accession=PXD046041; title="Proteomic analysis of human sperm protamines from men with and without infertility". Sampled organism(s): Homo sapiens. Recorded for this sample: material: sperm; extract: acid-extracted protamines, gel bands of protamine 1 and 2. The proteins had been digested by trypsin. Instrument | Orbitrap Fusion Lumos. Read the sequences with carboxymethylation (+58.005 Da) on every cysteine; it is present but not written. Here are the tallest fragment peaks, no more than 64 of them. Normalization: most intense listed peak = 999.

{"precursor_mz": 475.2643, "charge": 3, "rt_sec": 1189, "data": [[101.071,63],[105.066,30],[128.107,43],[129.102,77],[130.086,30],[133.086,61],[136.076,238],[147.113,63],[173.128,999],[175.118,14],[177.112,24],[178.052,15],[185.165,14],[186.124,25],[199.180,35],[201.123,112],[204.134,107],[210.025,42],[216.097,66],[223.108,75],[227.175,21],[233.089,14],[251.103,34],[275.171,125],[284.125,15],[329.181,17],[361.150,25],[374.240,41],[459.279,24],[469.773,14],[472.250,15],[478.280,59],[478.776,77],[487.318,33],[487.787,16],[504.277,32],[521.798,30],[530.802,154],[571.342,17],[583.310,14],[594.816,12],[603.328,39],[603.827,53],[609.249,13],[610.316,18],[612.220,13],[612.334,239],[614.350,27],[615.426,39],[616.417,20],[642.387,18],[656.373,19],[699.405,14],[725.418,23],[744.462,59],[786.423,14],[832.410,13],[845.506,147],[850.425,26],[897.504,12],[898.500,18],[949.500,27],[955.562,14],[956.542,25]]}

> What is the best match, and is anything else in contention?
SIYSQTEKLVAGK
Confidence: confident

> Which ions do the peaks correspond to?
  173.128 a2+
  612.334 y11++
  136.076 immonium Y
  530.802 y10++
  845.506 y8+
  275.171 y3+
  201.123 b2+
  204.134 y2+
  129.102 y1-H2O+
  478.776 y9-NH3++
  223.108 int YS-CO
  216.097 int SQ
  101.071 immonium Q
  147.113 y1+
  478.280 y9-H2O++
  744.462 y7+
  603.827 y11-NH3++
  374.240 y4+
  603.328 y11-H2O++
  251.103 int YS
  487.318 y5+
  521.798 y10-H2O++
  130.086 y1-NH3+
  956.542 y9-NH3+
  186.124 y2-H2O+
  233.089 int YS-H2O
  955.562 y9-H2O+

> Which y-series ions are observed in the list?
y1, y2, y3, y4, y5, y7, y8, y10 and y11.

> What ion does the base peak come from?
The signal at m/z 173.128 corresponds to a2+, namely the first 2 residues (SI), charge 1+, minus CO.

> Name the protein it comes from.
Semenogelin-1 (SEMG1, P04279), residues 373 to 385.